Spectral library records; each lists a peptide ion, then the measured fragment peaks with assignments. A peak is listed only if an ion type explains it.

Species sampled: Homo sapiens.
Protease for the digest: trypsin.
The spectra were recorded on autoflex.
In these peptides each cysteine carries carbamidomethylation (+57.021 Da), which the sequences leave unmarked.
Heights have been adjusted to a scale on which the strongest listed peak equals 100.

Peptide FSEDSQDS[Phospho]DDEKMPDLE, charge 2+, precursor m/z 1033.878
326.173 ... 11 = int(PDL);
331.122 ... 8 = int(DSQ);
473.223 ... 100 = y4;
479.173 ... 13 = b4;
548.194 ... 17 = b5-H2O;
566.208 ... 18 = b5;
604.263 ... 25 = y5;
676.254 ... 8 = b6-H2O;
694.269 ... 17 = b6;
732.359 ... 13 = y6;
791.280 ... 15 = b7-H2O;
809.293 ... 20 = b7;
854.806 ... 7 = b15-H3PO4++;
861.404 ... 11 = y7;
878.303 ... 9 = b8-H3PO4;
903.801 ... 8 = b15++;
984.882 ... 21 = precursor-H3PO4++;
985.379 ... 30 = precursor-H3PO4++ M+1;
1025.367 ... 13 = precursor-NH3++;
1258.456 ... 7 = y10;
1259.459 ... 8 = y10 M+1
Confidence: 98%